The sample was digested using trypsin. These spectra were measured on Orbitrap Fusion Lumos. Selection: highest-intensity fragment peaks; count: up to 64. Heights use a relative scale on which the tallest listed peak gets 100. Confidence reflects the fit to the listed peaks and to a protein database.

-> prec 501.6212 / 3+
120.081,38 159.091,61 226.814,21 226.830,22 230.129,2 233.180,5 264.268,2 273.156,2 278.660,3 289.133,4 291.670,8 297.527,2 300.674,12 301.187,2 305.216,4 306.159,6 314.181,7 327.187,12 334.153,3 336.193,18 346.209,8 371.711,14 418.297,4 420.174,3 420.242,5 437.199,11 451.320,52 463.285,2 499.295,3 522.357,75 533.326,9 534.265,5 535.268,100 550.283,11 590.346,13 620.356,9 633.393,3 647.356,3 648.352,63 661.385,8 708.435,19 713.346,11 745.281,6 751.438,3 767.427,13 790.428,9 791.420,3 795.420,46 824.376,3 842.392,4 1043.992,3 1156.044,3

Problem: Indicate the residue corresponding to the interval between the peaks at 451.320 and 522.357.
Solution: The spacing comes out at 71.037. That corresponds to alanine (A), residue mass 71.037.

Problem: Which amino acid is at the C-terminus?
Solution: K = lysine.

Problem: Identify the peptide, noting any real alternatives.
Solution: (tmtpro)-DDIFWAK(tmtpro)
Probability: 98%
Lower-ranked matches: nothing close

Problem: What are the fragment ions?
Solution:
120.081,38[Imm-F] 159.091,61[Imm-W] 226.814,21[none] 226.830,22[none] 230.129,2[none] 233.180,5[none] 264.268,2[none] 273.156,2[none] 278.660,3[none] 289.133,4[none] 291.670,8[none] 297.527,2[none] 300.674,12[none] 301.187,2[none] 305.216,4[whole tag] 306.159,6[FW-CO internal] 314.181,7[none] 327.187,12[none] 334.153,3[FW internal] 336.193,18[none] 346.209,8[y3-NH3++] 371.711,14[none] 418.297,4[none] 420.174,3[none] 420.242,5[b1] 437.199,11[none] 451.320,52[y1] 463.285,2[none] 499.295,3[none] 522.357,75[y2] 533.326,9[none] 534.265,5[none] 535.268,100[b2] 550.283,11[none] 590.346,13[none] 620.356,9[a3] 633.393,3[none] 647.356,3[none] 648.352,63[b3] 661.385,8[none] 708.435,19[y3] 713.346,11[none] 745.281,6[none] 751.438,3[none] 767.427,13[a4] 790.428,9[none] 791.420,3[none] 795.420,46[b4] 824.376,3[none] 842.392,4[none] 1043.992,3[none] 1156.044,3[none]

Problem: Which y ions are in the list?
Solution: y1, y2 and y3.